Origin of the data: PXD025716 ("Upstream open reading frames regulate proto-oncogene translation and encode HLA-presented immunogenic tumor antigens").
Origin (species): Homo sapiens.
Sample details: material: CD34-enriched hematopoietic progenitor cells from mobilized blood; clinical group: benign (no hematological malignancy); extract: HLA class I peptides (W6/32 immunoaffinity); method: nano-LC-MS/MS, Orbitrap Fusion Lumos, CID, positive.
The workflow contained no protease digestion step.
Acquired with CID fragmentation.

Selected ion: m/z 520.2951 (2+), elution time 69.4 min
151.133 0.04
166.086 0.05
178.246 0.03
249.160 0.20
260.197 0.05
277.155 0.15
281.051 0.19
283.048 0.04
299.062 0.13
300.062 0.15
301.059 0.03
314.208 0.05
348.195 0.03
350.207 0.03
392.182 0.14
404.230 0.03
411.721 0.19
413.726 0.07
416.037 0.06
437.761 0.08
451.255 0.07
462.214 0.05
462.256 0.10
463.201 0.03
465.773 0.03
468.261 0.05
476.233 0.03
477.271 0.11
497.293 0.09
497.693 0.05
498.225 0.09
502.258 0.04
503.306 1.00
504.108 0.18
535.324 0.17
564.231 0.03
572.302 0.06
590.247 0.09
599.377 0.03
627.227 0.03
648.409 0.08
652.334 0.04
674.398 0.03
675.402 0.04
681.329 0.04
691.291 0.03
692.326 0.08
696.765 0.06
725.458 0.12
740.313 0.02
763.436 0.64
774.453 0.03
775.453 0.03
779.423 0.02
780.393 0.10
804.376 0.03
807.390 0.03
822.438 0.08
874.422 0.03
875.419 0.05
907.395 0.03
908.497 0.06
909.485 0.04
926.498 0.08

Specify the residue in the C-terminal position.
L/I, that is, leucine or isoleucine.

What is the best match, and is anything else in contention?
IYDIFQKL
Match confidence: 99%
Close rivals: none close

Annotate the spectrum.
- 249.160: a2+
- 260.197: y2+
- 277.155: b2+
- 392.182: b3+
- 404.230: internal FQK
- 535.324: y4+
- 648.409: y5+
- 652.334: b5+
- 763.436: y6+
- 780.393: b6+
- 908.497: b7+
- 926.498: y7+

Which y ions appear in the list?
y2, y4, y5, y6 and y7.

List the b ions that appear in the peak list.
b2, b3, b5, b6 and b7.

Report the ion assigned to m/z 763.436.
Assignment for m/z 763.436: y6+, i.e. the last 6 residues (DIFQKL), charge 1+.